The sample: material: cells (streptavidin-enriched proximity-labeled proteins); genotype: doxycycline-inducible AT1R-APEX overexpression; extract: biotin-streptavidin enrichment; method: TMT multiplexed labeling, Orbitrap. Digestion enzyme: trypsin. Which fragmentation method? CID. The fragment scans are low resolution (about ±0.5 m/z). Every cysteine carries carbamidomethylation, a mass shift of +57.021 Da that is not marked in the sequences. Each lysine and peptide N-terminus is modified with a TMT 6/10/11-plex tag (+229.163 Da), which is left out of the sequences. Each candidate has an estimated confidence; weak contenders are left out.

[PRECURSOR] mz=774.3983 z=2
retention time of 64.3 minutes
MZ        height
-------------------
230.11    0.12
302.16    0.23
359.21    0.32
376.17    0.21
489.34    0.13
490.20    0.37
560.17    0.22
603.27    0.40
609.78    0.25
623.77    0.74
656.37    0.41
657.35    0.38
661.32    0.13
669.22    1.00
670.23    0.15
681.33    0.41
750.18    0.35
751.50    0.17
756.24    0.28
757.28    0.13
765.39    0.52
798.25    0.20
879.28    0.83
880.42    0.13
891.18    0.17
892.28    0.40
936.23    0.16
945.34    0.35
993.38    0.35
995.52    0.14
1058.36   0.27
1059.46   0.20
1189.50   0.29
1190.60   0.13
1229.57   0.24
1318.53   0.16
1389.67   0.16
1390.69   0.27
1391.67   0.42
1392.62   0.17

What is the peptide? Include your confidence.
EMLFEGGPRPW
Reliability: 0.99

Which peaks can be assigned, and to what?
{"302.16": "y2", "669.22": "y6", "798.25": "y7", "945.34": "y8", "1058.36": "y9", "1189.50": "y10", "359.21": "b1", "490.20": "b2", "603.27": "b3", "750.18": "b4", "879.28": "b5", "936.23": "b6", "993.38": "b7", "623.77": "b9++", "1229.57": "b9-NH3", "765.39": "prec-H2O++", "670.23": "y6 isotope", "880.42": "b5 isotope", "1059.46": "y9 isotope", "1190.60": "y10 isotope"}

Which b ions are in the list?
b1, b2, b3, b4, b5, b6, b7 and b9.

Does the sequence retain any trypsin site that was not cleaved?
It has none.

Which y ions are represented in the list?
y2, y6, y7, y8, y9 and y10.